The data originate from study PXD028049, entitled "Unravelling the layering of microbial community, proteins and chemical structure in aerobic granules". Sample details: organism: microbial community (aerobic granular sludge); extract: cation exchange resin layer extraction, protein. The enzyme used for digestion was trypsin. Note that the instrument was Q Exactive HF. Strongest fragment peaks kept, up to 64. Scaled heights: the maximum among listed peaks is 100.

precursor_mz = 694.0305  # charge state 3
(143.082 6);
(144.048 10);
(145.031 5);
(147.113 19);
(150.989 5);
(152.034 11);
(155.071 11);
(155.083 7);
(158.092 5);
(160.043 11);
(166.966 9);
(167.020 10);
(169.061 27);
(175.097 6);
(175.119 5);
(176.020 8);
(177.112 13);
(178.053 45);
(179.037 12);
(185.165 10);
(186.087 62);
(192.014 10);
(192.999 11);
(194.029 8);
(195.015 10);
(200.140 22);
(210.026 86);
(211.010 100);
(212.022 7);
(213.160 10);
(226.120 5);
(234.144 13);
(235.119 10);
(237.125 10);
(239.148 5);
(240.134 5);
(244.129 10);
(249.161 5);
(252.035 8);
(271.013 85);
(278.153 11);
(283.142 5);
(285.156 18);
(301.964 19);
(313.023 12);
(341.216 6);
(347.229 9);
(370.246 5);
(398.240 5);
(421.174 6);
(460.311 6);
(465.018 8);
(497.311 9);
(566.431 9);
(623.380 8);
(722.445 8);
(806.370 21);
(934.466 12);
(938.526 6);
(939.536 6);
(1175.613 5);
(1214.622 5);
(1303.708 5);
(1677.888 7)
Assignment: AATYEQIKAAVKAAAEGEMK
Estimated confidence: very likely, 90%
Mods: none
Calculated monoisotopic mass: 2079.0670 Da
Mass error: +1.3 ppm
Matched intensity: 10%
Backbone bonds with an ion: 8 of 19
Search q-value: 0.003
Residues whose order the peaks leave open: Y4-I7, A9-V11, A13-E18
Fragment matches: 143.082 = b2, 147.113 = y1, 226.120 = b3-H2O, 244.129 = b3, 278.153 = y2, 806.370 = y8, 934.466 = y9, 1175.613 = y12, 1303.708 = y13